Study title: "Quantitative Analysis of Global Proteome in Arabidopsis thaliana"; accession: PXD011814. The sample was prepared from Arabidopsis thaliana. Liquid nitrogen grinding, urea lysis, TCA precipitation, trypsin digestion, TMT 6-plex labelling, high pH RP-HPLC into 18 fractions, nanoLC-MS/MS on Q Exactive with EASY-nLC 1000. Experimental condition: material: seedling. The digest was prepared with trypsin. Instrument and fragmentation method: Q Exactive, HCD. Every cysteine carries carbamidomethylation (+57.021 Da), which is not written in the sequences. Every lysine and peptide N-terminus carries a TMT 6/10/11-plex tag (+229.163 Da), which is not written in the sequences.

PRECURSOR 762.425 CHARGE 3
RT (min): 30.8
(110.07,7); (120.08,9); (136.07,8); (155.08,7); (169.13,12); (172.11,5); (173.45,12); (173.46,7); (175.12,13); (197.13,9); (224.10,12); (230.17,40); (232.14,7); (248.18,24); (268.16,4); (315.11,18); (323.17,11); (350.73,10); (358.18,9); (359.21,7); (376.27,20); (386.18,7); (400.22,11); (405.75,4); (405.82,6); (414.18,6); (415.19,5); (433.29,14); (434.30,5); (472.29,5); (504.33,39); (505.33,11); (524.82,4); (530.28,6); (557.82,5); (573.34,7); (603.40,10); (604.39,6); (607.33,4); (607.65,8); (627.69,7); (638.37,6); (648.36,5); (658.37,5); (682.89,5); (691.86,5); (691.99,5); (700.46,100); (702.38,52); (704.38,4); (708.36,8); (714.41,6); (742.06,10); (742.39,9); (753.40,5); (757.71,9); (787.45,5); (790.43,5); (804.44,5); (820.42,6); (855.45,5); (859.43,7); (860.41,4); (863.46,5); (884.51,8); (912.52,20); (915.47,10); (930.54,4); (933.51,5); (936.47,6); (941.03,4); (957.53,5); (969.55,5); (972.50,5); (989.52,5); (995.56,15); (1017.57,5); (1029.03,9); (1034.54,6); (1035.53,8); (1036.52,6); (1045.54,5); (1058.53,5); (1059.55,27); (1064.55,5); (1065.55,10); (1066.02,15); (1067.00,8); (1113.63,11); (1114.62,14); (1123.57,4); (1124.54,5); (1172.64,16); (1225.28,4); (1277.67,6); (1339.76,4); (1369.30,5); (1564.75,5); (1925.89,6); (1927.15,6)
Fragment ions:
y1	376.27
y2	433.29
y3	504.33
y4	603.40
y5	700.46
y5(2+)	350.73
y9	1113.63
b1	359.21
b2	472.29
b3	573.34
b4	702.38
b6	912.52
b7	1059.55
b8	1172.64
b7-64	995.56
int. LPG	268.16
int. PGC	315.11
int. PLM[+15.9949]	358.18
int. PGCV	414.18
tag ion	230.17
Best match: ELTEPLM[+15.9949]LPGCVPVAGK (confident, 99%)
Mods: oxidation on M7
Molecular formula: C96[13C]8H175N21[15N]2O29S2
Explained intensity: 44%
Bond coverage: 12 of 16
Residues the ladder does not order: P5-L6, P9-V12